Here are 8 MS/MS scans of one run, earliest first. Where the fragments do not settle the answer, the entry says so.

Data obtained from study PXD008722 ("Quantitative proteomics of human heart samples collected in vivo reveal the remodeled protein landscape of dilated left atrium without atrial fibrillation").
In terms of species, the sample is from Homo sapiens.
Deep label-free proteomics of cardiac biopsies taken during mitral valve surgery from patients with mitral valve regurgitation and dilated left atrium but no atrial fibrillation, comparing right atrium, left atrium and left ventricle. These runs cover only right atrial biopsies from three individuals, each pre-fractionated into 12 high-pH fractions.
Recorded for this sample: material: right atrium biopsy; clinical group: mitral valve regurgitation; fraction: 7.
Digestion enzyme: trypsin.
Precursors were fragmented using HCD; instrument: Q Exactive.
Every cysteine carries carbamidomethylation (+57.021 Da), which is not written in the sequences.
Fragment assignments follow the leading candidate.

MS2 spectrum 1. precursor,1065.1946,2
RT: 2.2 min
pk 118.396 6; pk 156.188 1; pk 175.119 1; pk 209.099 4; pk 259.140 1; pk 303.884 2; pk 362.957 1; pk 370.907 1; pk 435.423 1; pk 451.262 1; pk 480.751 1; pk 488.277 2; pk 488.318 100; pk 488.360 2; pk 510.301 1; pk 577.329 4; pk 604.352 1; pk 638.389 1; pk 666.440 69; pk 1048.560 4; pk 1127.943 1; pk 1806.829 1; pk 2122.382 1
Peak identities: no ion series assigned
Assignment: unassigned

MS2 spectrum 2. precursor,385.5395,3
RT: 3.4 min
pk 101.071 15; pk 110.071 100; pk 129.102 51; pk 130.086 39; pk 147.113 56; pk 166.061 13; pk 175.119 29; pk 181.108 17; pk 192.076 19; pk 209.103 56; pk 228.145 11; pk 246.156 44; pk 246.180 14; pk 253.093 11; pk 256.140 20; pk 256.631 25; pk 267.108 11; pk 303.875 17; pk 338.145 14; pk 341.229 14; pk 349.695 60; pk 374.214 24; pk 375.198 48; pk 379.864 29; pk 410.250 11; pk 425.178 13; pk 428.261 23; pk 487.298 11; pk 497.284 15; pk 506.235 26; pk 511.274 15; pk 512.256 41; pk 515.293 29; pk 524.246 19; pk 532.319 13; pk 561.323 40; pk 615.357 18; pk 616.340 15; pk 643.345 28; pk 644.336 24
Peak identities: no ion series assigned
Assignment: no confident match

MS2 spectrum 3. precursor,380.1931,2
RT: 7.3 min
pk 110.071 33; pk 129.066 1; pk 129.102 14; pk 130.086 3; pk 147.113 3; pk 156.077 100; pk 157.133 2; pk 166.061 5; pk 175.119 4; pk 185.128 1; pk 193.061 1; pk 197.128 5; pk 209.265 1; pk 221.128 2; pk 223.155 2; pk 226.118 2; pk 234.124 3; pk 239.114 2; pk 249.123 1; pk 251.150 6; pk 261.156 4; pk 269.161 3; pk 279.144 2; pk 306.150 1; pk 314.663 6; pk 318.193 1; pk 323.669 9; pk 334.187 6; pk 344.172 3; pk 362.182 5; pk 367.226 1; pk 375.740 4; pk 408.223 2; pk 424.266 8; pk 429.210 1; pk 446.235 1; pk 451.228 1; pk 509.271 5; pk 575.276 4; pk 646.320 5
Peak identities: no ion series assigned
Assignment: unknown

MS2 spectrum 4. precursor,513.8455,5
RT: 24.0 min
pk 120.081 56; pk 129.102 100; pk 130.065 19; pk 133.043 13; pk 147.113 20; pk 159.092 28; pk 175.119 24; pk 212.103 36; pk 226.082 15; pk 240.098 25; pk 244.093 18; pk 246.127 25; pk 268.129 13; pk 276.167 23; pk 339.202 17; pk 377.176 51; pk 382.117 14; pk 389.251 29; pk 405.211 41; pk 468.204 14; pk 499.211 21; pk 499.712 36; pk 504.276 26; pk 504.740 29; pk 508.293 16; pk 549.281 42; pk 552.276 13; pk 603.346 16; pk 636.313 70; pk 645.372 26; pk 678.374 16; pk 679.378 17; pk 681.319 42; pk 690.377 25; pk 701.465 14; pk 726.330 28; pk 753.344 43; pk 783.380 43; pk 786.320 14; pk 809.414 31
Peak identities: no ion series assigned
Assignment: none found

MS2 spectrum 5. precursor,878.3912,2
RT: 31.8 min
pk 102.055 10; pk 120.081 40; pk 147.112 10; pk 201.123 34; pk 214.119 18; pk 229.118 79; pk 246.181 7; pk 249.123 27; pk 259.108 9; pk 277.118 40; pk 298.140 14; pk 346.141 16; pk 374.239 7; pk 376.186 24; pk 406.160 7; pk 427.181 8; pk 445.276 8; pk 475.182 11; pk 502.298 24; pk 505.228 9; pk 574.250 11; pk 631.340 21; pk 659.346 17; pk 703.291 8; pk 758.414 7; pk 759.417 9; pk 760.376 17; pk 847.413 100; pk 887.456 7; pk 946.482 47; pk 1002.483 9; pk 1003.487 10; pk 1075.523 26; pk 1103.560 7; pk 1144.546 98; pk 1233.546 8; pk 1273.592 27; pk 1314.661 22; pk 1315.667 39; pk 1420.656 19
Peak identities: no ion series assigned
Assignment: not identified

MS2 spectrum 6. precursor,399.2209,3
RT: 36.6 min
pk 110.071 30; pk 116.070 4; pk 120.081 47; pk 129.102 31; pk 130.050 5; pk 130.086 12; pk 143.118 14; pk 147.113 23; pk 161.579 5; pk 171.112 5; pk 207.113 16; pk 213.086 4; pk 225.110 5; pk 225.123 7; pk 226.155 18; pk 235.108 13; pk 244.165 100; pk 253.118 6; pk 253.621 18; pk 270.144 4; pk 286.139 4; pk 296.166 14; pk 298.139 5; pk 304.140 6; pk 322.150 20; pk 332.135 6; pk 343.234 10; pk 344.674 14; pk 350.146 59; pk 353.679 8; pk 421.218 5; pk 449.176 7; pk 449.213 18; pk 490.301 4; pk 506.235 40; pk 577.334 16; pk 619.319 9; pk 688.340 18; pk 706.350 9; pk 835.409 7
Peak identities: no ion series assigned
Assignment: no reliable match

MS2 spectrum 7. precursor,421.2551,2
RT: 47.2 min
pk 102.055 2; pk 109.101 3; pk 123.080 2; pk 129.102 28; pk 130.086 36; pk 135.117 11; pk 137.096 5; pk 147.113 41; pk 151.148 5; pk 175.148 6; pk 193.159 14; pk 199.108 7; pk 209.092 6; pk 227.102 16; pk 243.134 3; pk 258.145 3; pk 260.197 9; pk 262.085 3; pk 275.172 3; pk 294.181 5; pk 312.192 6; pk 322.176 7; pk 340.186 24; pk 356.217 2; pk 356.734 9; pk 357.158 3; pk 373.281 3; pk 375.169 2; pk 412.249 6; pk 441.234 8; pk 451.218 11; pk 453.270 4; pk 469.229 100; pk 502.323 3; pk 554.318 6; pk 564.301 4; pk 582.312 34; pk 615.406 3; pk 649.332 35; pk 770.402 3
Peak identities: a1 = 102.055, y1-H2O = 129.102, y1-NH3 = 130.086, y1 = 147.113, a2 = 199.108, b2-H2O = 209.092, b2 = 227.102, int. EL = 243.134, y2 = 260.197, int. PEL-H2O = 322.176, int. PEL = 340.186, int. ELL = 356.217, y6^2 = 356.734, y3 = 373.281, precursor-H2O^2 = 412.249, a4 = 441.234, b4-H2O = 451.218, int. PELL = 453.270, b4 = 469.229, a5 = 554.318, b5-H2O = 564.301, b5 = 582.312, y5 = 615.406
Assignment: EPELLLK
Confidence: about even, 45%
Other candidates: EPLELLK (less likely, 30%); another sequence or form (less likely, 25%)

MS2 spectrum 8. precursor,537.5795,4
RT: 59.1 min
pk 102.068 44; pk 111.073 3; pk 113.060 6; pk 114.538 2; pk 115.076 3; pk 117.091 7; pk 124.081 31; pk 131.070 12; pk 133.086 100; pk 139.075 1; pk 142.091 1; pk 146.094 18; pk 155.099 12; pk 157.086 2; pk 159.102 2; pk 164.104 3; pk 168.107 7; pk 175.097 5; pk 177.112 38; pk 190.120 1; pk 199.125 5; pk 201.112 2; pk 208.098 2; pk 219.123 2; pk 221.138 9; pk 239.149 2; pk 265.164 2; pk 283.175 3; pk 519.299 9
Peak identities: no ion series assigned
Assignment: no reliable match